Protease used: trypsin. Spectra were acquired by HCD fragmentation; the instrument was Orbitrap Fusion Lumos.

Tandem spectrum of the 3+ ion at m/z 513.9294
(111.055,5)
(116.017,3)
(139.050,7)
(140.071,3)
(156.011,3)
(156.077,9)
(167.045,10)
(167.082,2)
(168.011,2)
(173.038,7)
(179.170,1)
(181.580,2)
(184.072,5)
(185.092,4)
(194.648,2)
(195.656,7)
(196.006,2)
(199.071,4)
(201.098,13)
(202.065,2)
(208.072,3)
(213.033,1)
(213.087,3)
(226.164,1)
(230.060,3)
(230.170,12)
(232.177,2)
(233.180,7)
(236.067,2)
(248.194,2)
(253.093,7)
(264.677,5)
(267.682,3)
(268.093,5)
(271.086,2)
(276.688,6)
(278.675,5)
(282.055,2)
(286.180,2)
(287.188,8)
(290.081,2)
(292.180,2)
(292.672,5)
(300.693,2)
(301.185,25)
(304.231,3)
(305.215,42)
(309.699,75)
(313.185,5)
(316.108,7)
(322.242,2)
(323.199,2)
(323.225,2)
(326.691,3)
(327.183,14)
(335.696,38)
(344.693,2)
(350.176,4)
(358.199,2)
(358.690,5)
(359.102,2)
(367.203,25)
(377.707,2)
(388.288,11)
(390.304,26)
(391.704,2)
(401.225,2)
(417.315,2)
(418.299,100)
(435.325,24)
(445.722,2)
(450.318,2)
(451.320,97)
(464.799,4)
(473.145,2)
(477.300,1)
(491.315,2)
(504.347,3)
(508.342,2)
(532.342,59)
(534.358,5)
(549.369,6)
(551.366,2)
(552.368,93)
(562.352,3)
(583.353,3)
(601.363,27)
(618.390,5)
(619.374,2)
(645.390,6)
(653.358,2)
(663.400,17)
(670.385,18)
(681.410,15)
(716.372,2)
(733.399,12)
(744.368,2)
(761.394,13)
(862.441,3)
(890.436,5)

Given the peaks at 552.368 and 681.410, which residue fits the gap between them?
Between the peaks lies a gap of 129.042, matching glutamate (E), for which the residue mass is 129.043.

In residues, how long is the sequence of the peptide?
Residue count: 7.

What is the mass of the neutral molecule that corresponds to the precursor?
With 1.00728 as the proton mass, (m/z − 1.00728) × 3 = 1538.766 Da.

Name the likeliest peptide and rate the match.
[+304.2071]-LNS[+79.9663]C[+57.0215]ETK[+304.2071]
Probability: 99%

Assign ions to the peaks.
y1+: 451.320
y1++: 226.164
y2+: 552.368
y2++: 276.688
y3+: 681.410
b1+: 418.299
b2+: 532.342
y2-H2O+: 534.358
y2-H2O++: 267.682
y3-H2O+: 663.400
b3-H3PO4+: 601.363
b4-H3PO4+: 761.394
b5-H3PO4+: 890.436
a1+: 390.304
a2+: 504.347
internal-C[+57.0215]E: 290.081
cleaved tag: 305.215

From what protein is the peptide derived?
Calmodulin-regulated spectrin-associated protein 1 (CAMSAP1, Q5T5Y3), residues 825 to 831.